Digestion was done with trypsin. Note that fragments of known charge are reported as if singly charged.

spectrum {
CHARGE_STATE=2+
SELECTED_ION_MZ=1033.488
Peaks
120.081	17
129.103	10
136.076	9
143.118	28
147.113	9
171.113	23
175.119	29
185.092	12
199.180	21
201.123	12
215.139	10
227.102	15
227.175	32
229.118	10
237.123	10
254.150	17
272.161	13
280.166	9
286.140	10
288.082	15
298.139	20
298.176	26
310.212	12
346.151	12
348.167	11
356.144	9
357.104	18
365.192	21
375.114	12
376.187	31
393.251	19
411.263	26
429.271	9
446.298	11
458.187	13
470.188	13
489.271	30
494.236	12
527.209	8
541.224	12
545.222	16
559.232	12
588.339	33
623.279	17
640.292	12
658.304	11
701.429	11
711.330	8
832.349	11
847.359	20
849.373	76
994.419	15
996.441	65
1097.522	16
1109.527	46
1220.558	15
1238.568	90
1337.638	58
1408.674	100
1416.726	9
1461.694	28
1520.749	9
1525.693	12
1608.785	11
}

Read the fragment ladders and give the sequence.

Precursor: m/z 1033.488; charge: 2+; neutral mass: 2064.961 Da.

y ladder (C-terminus first), start = water + proton (19.018):
y1 175.119: +156.101 = R
y2 365.192: +190.073 = W(+3.99)
y3 494.236: +129.044 = E
y4 623.279: +129.043 = E
y6 849.373: +226.094 = a mass that would fit E + P
y7 996.441: +147.068 = F
y8 1109.527: +113.086 = L/I
y9 1238.568: +129.041 = E
y10 1337.638: +99.070 = V
y11 1408.674: +71.036 = A
y13 1608.785: +200.111 = a mass that would fit L/I + S, or T + V
Spacing between the final y ion and MH+: 457.18 = an unread stretch

b ladder (N-terminus first), start = proton (1.007):
b2 171.113: +170.106 = a mass that would fit A + V, or G + L/I
b3 286.140: +115.027 = D
b5 458.187: +172.047 = a mass that would fit D + G
b6 545.222: +87.035 = S
b7 658.304: +113.082 = L/I

The steps fix [170.106 Da]D[172.047 Da]SLAVELF[226.094 Da]EEW[Trp->Kynurenin]R, where a mass stands for residues that they leave open. Leu and Ile weigh the same, so both are written L.

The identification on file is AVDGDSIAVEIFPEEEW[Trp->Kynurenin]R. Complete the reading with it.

AV accounts for the 170.106 gap (calc. 170.106).
GD accounts for the 172.047 gap (calc. 172.048).
PE accounts for the 226.094 gap (calc. 226.095).
Calculated mass 2064.964 Da; observed 2064.961 Da.

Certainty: probable, 90%
Assignments: 120.081: imm(F); 143.118: a2; 171.113: b2; 175.119: y1; 201.123: internal-SI; 227.102: internal-PE; 229.118: internal-VE; 254.150: internal-SIA-H2O; 272.161: internal-SIA; 286.140: b3; 288.082: internal-DGD; 348.167: y2-NH3; 356.144: internal-PEE; 365.192: y2; 375.114: internal-DGDS; 458.187: b5; 489.271: internal-VEIF; 494.236: y3; 527.209: b6-H2O; 545.222: b6; 623.279: y4; 640.292: b7-H2O; 658.304: b7; 711.330: b8-H2O; 832.349: y6-NH3; 849.373: y6; 996.441: y7; 1109.527: y8; 1220.558: y9-H2O; 1238.568: y9; 1337.638: y10; 1408.674: y11; 1608.785: y13